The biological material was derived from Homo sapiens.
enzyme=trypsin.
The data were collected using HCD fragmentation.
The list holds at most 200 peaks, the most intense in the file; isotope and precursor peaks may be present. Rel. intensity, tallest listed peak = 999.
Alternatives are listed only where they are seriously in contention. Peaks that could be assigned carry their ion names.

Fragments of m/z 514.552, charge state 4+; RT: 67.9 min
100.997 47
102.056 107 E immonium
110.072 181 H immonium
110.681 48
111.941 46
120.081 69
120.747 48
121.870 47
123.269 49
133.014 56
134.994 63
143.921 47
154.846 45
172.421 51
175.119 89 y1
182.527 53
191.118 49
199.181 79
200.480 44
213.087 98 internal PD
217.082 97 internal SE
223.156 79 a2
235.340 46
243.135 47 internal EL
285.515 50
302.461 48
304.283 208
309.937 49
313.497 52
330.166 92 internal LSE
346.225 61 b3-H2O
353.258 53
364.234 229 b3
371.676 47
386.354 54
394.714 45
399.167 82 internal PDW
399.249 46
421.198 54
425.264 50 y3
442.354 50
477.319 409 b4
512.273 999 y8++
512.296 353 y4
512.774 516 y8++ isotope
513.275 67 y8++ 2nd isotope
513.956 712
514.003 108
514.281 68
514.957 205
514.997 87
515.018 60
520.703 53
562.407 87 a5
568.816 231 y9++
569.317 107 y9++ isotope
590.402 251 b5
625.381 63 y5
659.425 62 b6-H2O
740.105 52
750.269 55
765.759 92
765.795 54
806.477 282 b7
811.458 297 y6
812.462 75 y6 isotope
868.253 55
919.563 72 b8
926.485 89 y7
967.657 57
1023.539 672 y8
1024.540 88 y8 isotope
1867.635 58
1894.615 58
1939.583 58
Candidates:
- HLLLLSELLPDWLSLHR | almost certain
Formula: C97H155N25O24
Source protein: DNA replication factor Cdt1 (CDT1, Q9H211)
Position in protein: 498-514
Observed mass: 2054.179 Da
Residues the ladder does not order: H1-L3, S6-E7, L15-H16